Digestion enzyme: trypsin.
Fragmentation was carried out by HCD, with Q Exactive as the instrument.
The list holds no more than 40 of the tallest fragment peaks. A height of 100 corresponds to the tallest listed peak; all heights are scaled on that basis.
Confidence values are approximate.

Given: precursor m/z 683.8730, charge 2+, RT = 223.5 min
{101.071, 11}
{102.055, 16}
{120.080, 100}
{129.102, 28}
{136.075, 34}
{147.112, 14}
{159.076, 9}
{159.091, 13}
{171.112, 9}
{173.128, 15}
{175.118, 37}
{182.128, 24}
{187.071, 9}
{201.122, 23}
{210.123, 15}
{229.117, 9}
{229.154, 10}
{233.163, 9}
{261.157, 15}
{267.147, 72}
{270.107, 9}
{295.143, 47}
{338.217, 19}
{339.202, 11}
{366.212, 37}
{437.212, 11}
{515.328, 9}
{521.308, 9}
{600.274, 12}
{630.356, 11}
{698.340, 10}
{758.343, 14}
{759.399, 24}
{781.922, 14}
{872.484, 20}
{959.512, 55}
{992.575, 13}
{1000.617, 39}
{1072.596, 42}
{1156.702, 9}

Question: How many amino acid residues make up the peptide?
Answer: Its length is 11 residues.

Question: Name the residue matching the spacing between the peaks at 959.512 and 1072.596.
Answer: The gap comes to 113.084. The residue that fits is leucine or isoleucine (L/I), residue mass 113.084.

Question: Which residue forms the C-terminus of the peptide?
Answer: The residue is arginine (R).

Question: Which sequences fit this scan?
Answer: FFLSLEDNLLR
Estimated confidence: almost certain, 99%

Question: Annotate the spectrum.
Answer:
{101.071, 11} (none)
{102.055, 16} (imm. E)
{120.080, 100} (imm. F)
{129.102, 28} (none)
{136.075, 34} (none)
{147.112, 14} (none)
{159.076, 9} (none)
{159.091, 13} (none)
{171.112, 9} (none)
{173.128, 15} (internal-LS-CO)
{175.118, 37} (y1)
{182.128, 24} (none)
{187.071, 9} (none)
{201.122, 23} (internal-LS)
{210.123, 15} (none)
{229.117, 9} (none)
{229.154, 10} (none)
{233.163, 9} (internal-FL-CO)
{261.157, 15} (internal-FL)
{267.147, 72} (a2)
{270.107, 9} (none)
{295.143, 47} (b2)
{338.217, 19} (none)
{339.202, 11} (none)
{366.212, 37} (none)
{437.212, 11} (none)
{515.328, 9} (y4)
{521.308, 9} (none)
{600.274, 12} (none)
{630.356, 11} (y5)
{698.340, 10} (none)
{758.343, 14} (none)
{759.399, 24} (y6)
{781.922, 14} (none)
{872.484, 20} (y7)
{959.512, 55} (y8)
{992.575, 13} (none)
{1000.617, 39} (none)
{1072.596, 42} (y9)
{1156.702, 9} (none)

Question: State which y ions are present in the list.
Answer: y1, y4, y5, y6, y7, y8 and y9.